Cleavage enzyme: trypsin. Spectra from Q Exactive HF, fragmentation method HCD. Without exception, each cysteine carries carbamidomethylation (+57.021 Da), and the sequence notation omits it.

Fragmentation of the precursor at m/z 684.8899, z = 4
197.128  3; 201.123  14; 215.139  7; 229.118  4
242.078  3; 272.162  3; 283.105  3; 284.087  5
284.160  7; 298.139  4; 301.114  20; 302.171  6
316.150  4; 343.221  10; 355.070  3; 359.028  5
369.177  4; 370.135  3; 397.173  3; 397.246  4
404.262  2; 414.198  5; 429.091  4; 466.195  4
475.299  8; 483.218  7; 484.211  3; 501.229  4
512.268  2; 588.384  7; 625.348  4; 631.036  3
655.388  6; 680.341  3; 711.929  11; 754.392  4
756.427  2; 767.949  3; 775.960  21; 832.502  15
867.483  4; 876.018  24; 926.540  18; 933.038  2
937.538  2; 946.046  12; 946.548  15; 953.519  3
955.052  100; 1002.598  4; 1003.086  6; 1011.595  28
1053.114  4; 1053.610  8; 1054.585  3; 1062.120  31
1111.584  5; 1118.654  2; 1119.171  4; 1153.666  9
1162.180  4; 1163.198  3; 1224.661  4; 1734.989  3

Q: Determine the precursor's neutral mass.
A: 2735.530 Da, where the mass equals 4 times (m/z − 1.00728).

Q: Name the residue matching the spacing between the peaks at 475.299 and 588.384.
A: Spacing 113.085 -> leucine or isoleucine (L/I), residue mass 113.084.

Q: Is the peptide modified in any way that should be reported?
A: No, none to report.

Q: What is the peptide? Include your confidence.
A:
#1 NADLSITLGTSLQIRPSGNLPLATKR (confidence 99%)

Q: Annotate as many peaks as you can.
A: 404.262 -> y3; 475.299 -> y4; 588.384 -> y5; 343.221 -> y6(2+); 1153.666 -> y11; 655.388 -> y12(2+); 711.929 -> y13(2+); 775.960 -> y14(2+); 832.502 -> y15(2+); 876.018 -> y16(2+); 926.540 -> y17(2+); 955.052 -> y18(2+); 1011.595 -> y19(2+); 1062.120 -> y20(2+); 1118.654 -> y21(2+); 1162.180 -> y22(2+); 301.114 -> b3; 414.198 -> b4; 501.229 -> b5; 946.046 -> y18-H2O(2+); 946.548 -> y18-NH3(2+); 1002.598 -> y19-H2O(2+); 1003.086 -> y19-NH3(2+); 1053.114 -> y20-H2O(2+); 1053.610 -> y20-NH3(2+); 283.105 -> b3-H2O; 284.087 -> b3-NH3; 397.173 -> b4-NH3; 483.218 -> b5-H2O; 197.128 -> internal IT-H2O; 201.123 -> internal LS; 215.139 -> internal IT; 229.118 -> internal DL; 272.162 -> internal TLG; 284.160 -> internal SIT-H2O; 298.139 -> internal DLS-H2O; 302.171 -> internal SIT; 316.150 -> internal DLS

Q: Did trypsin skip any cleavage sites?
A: Missed cleavages: 1; C-terminal to K25.

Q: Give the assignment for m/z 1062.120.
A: The peak at m/z 1062.120 belongs to y20(2+), i.e. the last 20 residues (TLGTSLQIRPSGNLPLATKR), charge 2+.

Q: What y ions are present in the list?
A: y3, y4, y5, y6, y11, y12, y13, y14, y15, y16, y17, y18, y19, y20, y21 and y22.

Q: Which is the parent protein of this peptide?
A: NAD-dependent protein deacylase sirtuin-6 (SIRT6, Q8N6T7), residues 206 to 231.